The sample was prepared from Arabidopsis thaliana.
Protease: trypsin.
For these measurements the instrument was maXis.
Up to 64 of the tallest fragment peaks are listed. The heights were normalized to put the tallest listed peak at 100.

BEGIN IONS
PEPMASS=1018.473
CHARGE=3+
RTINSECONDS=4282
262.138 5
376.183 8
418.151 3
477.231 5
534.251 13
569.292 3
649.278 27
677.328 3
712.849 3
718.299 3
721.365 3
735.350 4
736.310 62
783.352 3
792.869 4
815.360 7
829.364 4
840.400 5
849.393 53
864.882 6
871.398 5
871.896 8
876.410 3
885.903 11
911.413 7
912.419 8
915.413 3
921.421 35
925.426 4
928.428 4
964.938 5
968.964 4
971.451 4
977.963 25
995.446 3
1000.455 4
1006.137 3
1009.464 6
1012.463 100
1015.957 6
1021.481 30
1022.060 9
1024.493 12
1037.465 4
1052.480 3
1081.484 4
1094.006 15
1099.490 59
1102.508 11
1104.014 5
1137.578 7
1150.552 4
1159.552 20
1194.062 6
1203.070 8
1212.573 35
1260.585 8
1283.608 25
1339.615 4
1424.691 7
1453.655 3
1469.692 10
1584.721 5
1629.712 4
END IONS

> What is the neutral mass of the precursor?
It is 3052.397 Da, since (m/z − 1.00728) × 3 gives that value.

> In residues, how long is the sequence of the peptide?
A total of 27 residues.

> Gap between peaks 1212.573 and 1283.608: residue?
The gap amounts to 71.035; the matching residue is alanine (A) at residue mass 71.037.

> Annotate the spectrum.
262.138 y2 +DK, 376.183 y3 +N, 477.231 y4 +T, 534.251 y5 +G, 649.278 y6 +D, 736.310 y7 +S, 849.393 y8 +L, 1012.463 y9 +Y, 1099.490 y10 +S, 1212.573 y11 +L, 1283.608 y12 +A, 1469.692 y13 +W, 735.350 y13++, 1629.712 y14 +C(+57.02), 815.360 y14++, 925.426 b8, 1024.493 b9 +V, 1137.578 b10 +L, 569.292 b10++, 677.328 b12++ +TD, 1424.691 b13 +A, 712.849 b13++, 1584.721 b14 +C(+57.02), 792.869 b14++, 885.903 b15++ +W, 921.421 b16++ +A, 977.963 b17++ +L, 1021.481 b18++ +S, 1159.552 b20++ +YL, 1203.070 b21++ +S, 1260.585 b22++ +D, 1339.615 b24++ +GT, 718.299 y7-H2O, 1081.484 y10-H2O, 912.419 b16-H2O++, 968.964 b17-H2O++, 1094.006 b19-H2O++, 1150.552 b20-H2O++, 418.151 int(AC(+57.02)W)

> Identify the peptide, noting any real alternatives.
LIHSTDEEVLTDAC(+57.02)WALSYLSDGTNDK
ID confidence: near certain